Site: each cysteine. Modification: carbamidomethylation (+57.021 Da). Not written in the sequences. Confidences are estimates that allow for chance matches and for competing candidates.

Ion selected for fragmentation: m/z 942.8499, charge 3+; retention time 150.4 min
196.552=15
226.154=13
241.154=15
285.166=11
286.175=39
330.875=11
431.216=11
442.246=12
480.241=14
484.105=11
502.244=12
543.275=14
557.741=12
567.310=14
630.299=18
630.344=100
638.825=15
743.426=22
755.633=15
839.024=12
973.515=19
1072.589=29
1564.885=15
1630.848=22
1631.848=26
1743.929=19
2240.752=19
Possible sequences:
1. TALLDAAGVASLLSTAEAVVTEIPKEEK (confidence 90%)
Formula: C124H212N30O44
Calculated mass: 2825.5274 Da
Share of listed intensity explained: 57%
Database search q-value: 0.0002
Precursor neutral mass: 2825.528 Da
Residues the ladder does not order: T1-L3, L4-L12, S14-V19, T21-E22, P24-K28
Peak assignments: 226.154 = internal PK, 286.175 = b_3, 567.310 = b_6-H2O, 630.344 = y_5, 743.426 = y_6, 973.515 = y_8, 1072.589 = y_9, 1630.848 = y_15, 1631.848 = y_15 isotope, 1743.929 = y_16

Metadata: The biological material was derived from Sparus aurata. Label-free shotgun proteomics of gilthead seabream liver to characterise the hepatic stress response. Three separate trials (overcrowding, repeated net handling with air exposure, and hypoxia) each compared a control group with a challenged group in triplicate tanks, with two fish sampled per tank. Sample conditions: material: liver; trial: net handling; time: 45 days. The digest was prepared with trypsin. MS/MS acquired on Q Exactive.